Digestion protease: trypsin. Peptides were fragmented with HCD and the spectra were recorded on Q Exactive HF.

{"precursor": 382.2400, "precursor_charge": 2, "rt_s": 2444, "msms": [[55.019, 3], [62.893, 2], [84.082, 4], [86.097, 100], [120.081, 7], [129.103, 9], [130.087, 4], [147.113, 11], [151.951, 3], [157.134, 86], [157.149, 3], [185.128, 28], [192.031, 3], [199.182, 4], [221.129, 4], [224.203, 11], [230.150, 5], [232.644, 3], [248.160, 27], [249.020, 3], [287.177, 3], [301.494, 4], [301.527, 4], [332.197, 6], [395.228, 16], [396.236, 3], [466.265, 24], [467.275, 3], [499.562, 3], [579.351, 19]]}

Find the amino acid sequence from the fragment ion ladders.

From precursor m/z 382.2400 and charge 2+, the neutral mass comes to 762.465 Da.

Reading from the C-terminal end, the y series starts at water plus a proton (19.018):
y1 147.113: +128.095 = K
y2 248.160: +101.047 = T
y3 395.228: +147.068 = F
y4 466.265: +71.037 = A
y5 579.351: +113.086 = L/I
How far from the last y ion to MH+? 184.12 = perhaps A + L/I (order unknown)

So far the sequence reads [gap 184.12]LAFTK, with masses in place of the unread parts. L stands for leucine or isoleucine, which have the same mass.

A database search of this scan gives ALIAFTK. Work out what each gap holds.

184.12 = AL (calculated 184.121)
The peptide's calculated mass is 762.464 Da.

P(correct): 0.99
Ion assignments: 86.097 Imm-L/I, 157.134 a2, 185.128 b2, 248.160 y2, 466.265 y4, 579.351 y5, 395.228 y3, 147.113 y1, 129.103 y1-H2O, 120.081 Imm-F, 332.197 int IAF, 230.150 y2-H2O, 130.087 y1-NH3, 84.082 Imm-K-NH3